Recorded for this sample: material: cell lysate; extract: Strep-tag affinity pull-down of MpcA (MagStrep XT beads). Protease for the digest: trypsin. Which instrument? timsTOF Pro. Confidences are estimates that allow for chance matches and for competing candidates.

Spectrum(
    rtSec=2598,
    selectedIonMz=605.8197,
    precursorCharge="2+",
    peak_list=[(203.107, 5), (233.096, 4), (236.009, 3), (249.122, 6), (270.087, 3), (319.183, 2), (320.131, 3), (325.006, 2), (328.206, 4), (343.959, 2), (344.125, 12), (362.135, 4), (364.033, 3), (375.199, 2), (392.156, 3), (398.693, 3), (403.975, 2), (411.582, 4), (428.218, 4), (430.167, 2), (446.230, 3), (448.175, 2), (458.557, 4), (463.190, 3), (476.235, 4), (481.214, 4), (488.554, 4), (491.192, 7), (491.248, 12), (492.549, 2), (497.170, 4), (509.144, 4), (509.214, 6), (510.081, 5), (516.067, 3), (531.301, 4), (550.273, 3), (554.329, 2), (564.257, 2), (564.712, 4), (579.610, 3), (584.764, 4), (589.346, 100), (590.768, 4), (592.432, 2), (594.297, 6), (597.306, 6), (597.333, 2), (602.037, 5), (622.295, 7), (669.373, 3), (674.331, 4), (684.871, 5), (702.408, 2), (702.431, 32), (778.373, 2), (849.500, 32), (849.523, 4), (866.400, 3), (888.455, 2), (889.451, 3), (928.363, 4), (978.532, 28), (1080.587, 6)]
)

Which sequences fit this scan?
MTEFLPFVAR
Confidence: secure, 99%

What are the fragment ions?
589.346 -> y5; 702.431 -> y6 +L; 849.500 -> y7 +F; 978.532 -> y8 +E; 233.096 -> b2 +MT; 362.135 -> b3 +E; 509.214 -> b4 +F; 622.295 -> b5 +L; 866.400 -> b7 +PF; 531.301 -> y9-H2O++; 344.125 -> b3-H2O; 491.192 -> b4-H2O; 481.214 -> a4; 594.297 -> a5; 597.306 -> parent-NH3++; 491.248 -> internal TEFL

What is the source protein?
Glycine dehydrogenase (decarboxylating) (gcvP, P62920), residues 1 to 10.

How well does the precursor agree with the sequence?
The error is +2.7 ppm relative to the theoretical m/z of 605.8181.

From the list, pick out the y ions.
y5, y6, y7 and y8.

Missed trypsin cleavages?
Zero.